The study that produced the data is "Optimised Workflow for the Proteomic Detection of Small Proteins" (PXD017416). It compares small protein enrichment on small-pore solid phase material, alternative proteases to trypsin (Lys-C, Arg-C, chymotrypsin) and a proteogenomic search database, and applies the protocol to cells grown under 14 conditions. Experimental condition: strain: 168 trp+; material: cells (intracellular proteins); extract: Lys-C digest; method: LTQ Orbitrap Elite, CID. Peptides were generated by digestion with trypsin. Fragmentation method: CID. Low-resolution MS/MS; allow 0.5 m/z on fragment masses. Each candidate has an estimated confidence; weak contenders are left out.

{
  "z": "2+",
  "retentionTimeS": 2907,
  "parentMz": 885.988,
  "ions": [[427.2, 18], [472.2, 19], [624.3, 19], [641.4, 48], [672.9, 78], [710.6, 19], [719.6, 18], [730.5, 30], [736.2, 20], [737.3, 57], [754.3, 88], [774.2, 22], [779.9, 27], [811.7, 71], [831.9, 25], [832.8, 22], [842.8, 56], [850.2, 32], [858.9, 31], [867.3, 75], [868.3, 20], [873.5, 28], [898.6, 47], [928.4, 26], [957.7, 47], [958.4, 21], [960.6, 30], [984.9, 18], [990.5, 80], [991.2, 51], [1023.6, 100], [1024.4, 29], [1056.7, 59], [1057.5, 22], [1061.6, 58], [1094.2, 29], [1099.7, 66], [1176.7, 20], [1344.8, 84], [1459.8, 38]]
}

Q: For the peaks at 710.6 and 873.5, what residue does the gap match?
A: It works out to 162.9, which fits tyrosine (Y) (residue mass 163.1).

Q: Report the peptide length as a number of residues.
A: It contains 16 residues.

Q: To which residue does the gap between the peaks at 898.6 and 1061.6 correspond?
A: The spacing comes out at 163.0. That corresponds to tyrosine (Y), residue mass 163.1.

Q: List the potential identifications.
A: VIVDPADYSPVLNQIK
Reliability: 0.99
Other possibilities: none found

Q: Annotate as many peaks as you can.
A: b4 = 427.2, y11++ = 624.3, y12++ = 672.9, b7 = 710.6, y13++ = 730.5, y14++ = 779.9, y7 = 811.7, b8 = 873.5, y8 = 898.6, b9 = 960.6, y9 = 1061.6, y10 = 1176.7, y12 = 1344.8, y13 = 1459.8

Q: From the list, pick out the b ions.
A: b4, b7, b8 and b9.

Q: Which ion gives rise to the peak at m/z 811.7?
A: m/z 811.7 is identified as y7, representing the last 7 residues (PVLNQIK), charge 1+.

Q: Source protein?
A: Bifunctional purine biosynthesis protein PurH (purH, P12048), residues 144 to 159.